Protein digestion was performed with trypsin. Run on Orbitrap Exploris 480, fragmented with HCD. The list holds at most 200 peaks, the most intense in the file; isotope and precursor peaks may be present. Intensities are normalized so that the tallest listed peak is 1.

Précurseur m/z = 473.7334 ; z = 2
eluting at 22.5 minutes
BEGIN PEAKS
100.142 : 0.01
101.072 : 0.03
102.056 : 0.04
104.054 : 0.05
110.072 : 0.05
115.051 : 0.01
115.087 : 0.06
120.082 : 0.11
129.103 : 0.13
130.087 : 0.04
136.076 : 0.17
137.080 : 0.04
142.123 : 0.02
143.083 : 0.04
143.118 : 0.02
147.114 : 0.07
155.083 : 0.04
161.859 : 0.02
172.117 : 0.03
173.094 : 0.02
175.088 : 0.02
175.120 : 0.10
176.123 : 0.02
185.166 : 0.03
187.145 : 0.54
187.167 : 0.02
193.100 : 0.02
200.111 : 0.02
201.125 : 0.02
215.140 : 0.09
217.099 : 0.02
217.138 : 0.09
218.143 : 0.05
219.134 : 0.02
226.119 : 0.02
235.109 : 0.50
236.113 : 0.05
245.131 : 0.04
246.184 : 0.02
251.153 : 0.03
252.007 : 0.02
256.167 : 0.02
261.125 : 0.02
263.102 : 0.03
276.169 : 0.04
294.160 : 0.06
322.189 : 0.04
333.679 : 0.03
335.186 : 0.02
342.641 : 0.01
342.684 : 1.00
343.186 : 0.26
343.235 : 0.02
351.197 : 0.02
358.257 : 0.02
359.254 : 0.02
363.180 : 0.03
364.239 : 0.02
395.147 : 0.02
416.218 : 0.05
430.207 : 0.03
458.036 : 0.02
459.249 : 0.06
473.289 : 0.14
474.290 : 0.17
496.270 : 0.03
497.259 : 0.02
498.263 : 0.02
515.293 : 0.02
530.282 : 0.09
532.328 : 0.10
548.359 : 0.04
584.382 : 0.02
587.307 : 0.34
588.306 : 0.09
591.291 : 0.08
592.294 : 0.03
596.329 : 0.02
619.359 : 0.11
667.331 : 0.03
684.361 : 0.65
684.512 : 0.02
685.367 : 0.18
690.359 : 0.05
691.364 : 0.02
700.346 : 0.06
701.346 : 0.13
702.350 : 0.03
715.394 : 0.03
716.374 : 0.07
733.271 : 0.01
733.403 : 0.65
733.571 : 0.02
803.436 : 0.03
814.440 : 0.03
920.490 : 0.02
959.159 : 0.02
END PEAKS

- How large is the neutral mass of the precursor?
  The calculation (m/z − 1.00728) × 2 returns 945.452 Da.

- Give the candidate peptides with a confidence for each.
  DFPGAHFR (firm, 99%)

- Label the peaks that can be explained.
  110.072,imm. H
120.082,imm. F
155.083,internal PG
175.120,y1+
176.123,y1+ isotope
226.119,internal PGA
235.109,a2+
236.113,a2+ isotope
245.131,internal FP
263.102,b2+
294.160,y5++
322.189,y2+
342.684,y6++
343.186,y6++ isotope
363.180,internal PGAH
416.218,y7++
459.249,y3+
530.282,y4+
587.307,y5+
588.306,y5+ isotope
667.331,y6-NH3+
684.361,y6+
685.367,y6+ isotope

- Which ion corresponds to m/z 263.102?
  m/z 263.102 is due to b2+, that is, the first 2 residues (DF), charge 1+.

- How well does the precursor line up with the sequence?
  The calculated value is m/z 473.7301, and the resulting error is +6.9 ppm.

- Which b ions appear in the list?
  b2.